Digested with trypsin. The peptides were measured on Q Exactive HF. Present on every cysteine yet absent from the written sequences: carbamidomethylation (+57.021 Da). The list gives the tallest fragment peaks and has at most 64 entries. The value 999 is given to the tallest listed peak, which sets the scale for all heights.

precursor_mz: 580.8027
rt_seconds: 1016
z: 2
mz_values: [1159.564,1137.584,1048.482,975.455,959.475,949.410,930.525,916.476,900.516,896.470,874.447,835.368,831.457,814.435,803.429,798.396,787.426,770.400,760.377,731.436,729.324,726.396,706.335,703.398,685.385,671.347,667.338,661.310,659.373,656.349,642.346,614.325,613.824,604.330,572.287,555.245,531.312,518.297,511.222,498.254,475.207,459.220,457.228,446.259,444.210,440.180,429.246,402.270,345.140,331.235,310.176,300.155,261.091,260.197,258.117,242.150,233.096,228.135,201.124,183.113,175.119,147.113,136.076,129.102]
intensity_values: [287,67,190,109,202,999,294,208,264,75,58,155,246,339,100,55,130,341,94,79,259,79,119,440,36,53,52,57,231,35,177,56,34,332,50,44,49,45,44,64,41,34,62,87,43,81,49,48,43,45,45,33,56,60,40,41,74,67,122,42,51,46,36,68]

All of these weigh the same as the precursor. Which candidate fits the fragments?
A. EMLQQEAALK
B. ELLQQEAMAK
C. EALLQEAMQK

Candidate A. Totals of matched b and y ions: 9 for A, 1 for B and 1 for C.

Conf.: confident
Assignments:
m/z 770.400: y7-NH3
m/z 900.516: y8
m/z 659.373: y6
m/z 642.346: y6-NH3
m/z 787.426: y7
m/z 233.096: a2
m/z 129.102: y1-H2O
m/z 260.197: y2
m/z 261.091: b2
m/z 572.287: p-NH3++
m/z 531.312: y5
m/z 402.270: y4
m/z 147.113: y1
m/z 331.235: y3
Apparently also in the isolation window: IVGYCAHWR/2 at m/z 581.29, with y1 175.119, y3 498.254, y5 729.324, y7 949.410, y8 1048.482